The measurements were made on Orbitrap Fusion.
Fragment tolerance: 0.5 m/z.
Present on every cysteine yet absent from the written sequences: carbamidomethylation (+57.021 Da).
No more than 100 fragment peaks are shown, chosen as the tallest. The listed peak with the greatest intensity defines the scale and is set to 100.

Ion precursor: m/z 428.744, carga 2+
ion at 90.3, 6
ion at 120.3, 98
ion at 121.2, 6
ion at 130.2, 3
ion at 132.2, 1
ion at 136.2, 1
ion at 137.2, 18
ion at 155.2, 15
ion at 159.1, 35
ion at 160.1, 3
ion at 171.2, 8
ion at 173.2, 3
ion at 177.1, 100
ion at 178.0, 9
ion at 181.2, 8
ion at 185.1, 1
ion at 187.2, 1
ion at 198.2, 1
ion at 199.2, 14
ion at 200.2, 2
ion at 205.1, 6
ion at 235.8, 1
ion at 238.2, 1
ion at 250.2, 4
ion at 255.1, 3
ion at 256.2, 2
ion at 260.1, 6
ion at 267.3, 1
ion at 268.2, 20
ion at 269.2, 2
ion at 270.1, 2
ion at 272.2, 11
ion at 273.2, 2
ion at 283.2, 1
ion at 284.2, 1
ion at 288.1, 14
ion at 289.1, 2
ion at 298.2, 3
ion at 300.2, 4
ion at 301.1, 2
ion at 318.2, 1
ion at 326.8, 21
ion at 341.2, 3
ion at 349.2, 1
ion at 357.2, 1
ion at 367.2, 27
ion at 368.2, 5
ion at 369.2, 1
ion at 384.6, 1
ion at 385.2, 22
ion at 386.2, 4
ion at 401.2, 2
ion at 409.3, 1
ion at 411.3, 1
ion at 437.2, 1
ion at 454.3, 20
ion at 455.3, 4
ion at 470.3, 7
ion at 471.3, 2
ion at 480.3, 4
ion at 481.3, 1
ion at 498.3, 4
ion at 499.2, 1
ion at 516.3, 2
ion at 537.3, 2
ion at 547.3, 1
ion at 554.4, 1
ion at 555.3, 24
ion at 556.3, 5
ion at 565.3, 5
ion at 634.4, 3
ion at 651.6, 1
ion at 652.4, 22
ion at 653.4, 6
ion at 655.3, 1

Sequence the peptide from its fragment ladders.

The neutral mass of the precursor (m/z 428.744, 2+) is 855.473 Da.

y ladder from the C-terminus, baseline water + proton = 19.018:
y ion 155.2: +136.2 = an open gap
y ion 268.2: +113.0 = L/I
y ion 454.3: +186.1 = W
y ion 555.3: +101.0 = T
y ion 652.4: +97.1 = P
Whole peptide (MH+) minus the last y ion: 204.1 = a gap, perhaps F + G, or G + M(+15.99)

Partial sequence: (204.1 Da)PTWL(136.2 Da). Leu and Ile weigh the same, so both are written L.

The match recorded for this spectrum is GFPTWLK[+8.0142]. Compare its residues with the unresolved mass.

204.1: GF, 204.090 by calculation
136.2: K[+8.0142], 136.109 by calculation
Calculated mass 855.473 Da; observed 855.473 Da.

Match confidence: very high, 99%
Fragment matches: y1 = 155.2; y2 = 268.2; y3 = 454.3; y4 = 555.3; y5 = 652.4; y5++ = 326.8; b2 = 205.1; y1-H2O = 137.2; y2-H2O = 250.2; y4-H2O = 537.3; y5-H2O = 634.4; b4-H2O = 385.2; a2 = 177.1; F immonium = 120.3; W immonium = 159.1; b4-H2O 13C = 386.2; y3 13C = 455.3; y4 13C = 556.3; y5 13C = 653.4